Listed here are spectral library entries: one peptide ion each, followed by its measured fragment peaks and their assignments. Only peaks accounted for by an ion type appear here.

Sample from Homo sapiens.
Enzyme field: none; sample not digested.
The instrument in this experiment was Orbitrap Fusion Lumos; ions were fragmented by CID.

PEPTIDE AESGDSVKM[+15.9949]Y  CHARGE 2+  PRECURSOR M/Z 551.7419
902.392 [100] y_8, 457.211 [59] y_3, 519.741 [48] p-CH4SO 2+, 643.312 [40] y_5, 921.403 [39] b_9, 646.267 [38] b_7, 329.116 [31] y_2, 461.203 [30] b_9 2+,
451.700 [26] y_8 2+, 201.087 [25] b_2, 774.362 [25] b_8, 442.695 [23] y_8-H2O 2+, 815.360 [21] y_7, 173.092 [11] a_2, 628.257 [10] b_7-H2O, 758.339 [10] y_6,
460.168 [8] b_5, 182.081 [8] y_1, 311.105 [5] y_2-H2O
How sure: very high, 99%

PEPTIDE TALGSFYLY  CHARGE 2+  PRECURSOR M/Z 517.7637
853.445 [100] b_8, 182.081 [38] y_1, 740.359 [19] b_7, 835.434 [18] b_8-H2O, 458.228 [16] y_3, 605.296 [15] y_4, 577.297 [14] b_6, 295.165 [13] y_2,
430.229 [11] b_5, 749.350 [5] y_6, 722.351 [4] b_7-H2O, 412.218 [4] b_5-H2O, 559.285 [4] b_6-H2O
How sure: very high, 99%

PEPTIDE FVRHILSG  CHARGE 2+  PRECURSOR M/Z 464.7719
383.739 [100] b_6 2+, 653.388 [49] b_5, 427.255 [40] b_7 2+, 766.472 [29] b_6, 327.197 [20] b_5 2+, 540.304 [15] b_4, 418.250 [15] b_7-H2O 2+, 682.399 [11] y_6,
163.071 [8] y_2, 201.123 [8] int. LS, 276.155 [6] y_3, 219.149 [5] a_2, 258.145 [5] y_3-H2O, 403.245 [4] b_3, 526.299 [2] y_5, 371.229 [2] y_4-H2O,
625.394 [2] a_5, 664.388 [2] y_6-H2O, 173.128 [2] int. LS-CO, 247.144 [1] b_2, 145.061 [1] y_2-H2O, 199.180 [1] int. IL-CO, 227.175 [1] int. IL
How sure: very high, 99%